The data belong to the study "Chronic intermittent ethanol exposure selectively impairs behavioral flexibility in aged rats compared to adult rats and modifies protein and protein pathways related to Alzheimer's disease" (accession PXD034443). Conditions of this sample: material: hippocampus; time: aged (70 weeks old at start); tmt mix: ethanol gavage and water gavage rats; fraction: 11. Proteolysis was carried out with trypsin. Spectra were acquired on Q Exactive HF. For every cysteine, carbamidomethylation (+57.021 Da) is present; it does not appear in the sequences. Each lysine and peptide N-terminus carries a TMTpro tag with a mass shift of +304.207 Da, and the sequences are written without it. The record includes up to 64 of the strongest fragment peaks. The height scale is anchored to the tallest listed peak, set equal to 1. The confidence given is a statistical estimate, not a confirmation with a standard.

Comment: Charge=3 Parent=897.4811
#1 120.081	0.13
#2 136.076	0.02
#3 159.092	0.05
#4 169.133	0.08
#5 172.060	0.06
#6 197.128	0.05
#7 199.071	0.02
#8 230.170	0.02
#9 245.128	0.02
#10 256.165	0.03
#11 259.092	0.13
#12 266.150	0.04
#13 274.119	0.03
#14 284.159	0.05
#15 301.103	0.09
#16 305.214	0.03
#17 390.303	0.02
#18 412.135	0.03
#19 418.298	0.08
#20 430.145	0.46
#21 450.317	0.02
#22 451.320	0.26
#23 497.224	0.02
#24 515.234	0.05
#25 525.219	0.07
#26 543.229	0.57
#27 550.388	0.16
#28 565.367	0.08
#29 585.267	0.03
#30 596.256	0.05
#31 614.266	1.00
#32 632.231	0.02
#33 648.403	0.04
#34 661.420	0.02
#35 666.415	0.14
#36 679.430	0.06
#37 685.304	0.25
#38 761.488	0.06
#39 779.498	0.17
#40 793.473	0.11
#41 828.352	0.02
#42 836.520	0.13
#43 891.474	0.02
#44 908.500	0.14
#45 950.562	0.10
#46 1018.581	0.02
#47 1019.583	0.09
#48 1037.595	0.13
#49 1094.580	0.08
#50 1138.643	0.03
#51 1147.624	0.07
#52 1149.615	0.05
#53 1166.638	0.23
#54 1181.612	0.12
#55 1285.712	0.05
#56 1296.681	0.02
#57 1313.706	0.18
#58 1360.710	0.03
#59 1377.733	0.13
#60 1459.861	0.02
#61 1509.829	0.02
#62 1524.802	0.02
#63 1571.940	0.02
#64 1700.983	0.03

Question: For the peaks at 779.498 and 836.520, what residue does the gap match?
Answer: The match is glycine (G): gap 57.022, residue mass 57.021.

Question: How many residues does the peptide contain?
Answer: Peptide length = 18 residues.

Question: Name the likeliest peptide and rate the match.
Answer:
* IFTLGNSEFPVSWDNEVK | firm

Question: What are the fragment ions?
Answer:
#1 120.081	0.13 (imm F)
#2 136.076	0.02 (none)
#3 159.092	0.05 (imm W)
#4 169.133	0.08 (internal PV-CO)
#5 172.060	0.06 (none)
#6 197.128	0.05 (internal PV)
#7 199.071	0.02 (none)
#8 230.170	0.02 (none)
#9 245.128	0.02 (internal FP)
#10 256.165	0.03 (none)
#11 259.092	0.13 (none)
#12 266.150	0.04 (internal PVS-H2O)
#13 274.119	0.03 (internal SW)
#14 284.159	0.05 (internal PVS)
#15 301.103	0.09 (none)
#16 305.214	0.03 (whole tag)
#17 390.303	0.02 (a1)
#18 412.135	0.03 (none)
#19 418.298	0.08 (b1)
#20 430.145	0.46 (none)
#21 450.317	0.02 (none)
#22 451.320	0.26 (y1)
#23 497.224	0.02 (none)
#24 515.234	0.05 (none)
#25 525.219	0.07 (none)
#26 543.229	0.57 (none)
#27 550.388	0.16 (y2)
#28 565.367	0.08 (b2)
#29 585.267	0.03 (internal PVSWD)
#30 596.256	0.05 (none)
#31 614.266	1.00 (none)
#32 632.231	0.02 (none)
#33 648.403	0.04 (b3-H2O)
#34 661.420	0.02 (y3-H2O)
#35 666.415	0.14 (b3)
#36 679.430	0.06 (y3)
#37 685.304	0.25 (none)
#38 761.488	0.06 (b4-H2O)
#39 779.498	0.17 (b4)
#40 793.473	0.11 (y4)
#41 828.352	0.02 (none)
#42 836.520	0.13 (b5)
#43 891.474	0.02 (precursor-H2O+++)
#44 908.500	0.14 (y5)
#45 950.562	0.10 (b6)
#46 1018.581	0.02 (none)
#47 1019.583	0.09 (b7-H2O)
#48 1037.595	0.13 (b7)
#49 1094.580	0.08 (y6)
#50 1138.643	0.03 (a8)
#51 1147.624	0.07 (none)
#52 1149.615	0.05 (b8-NH3)
#53 1166.638	0.23 (b8)
#54 1181.612	0.12 (y7)
#55 1285.712	0.05 (a9)
#56 1296.681	0.02 (b9-NH3)
#57 1313.706	0.18 (b9)
#58 1360.710	0.03 (y9-NH3)
#59 1377.733	0.13 (y9)
#60 1459.861	0.02 (none)
#61 1509.829	0.02 (b11)
#62 1524.802	0.02 (y10)
#63 1571.940	0.02 (none)
#64 1700.983	0.03 (none)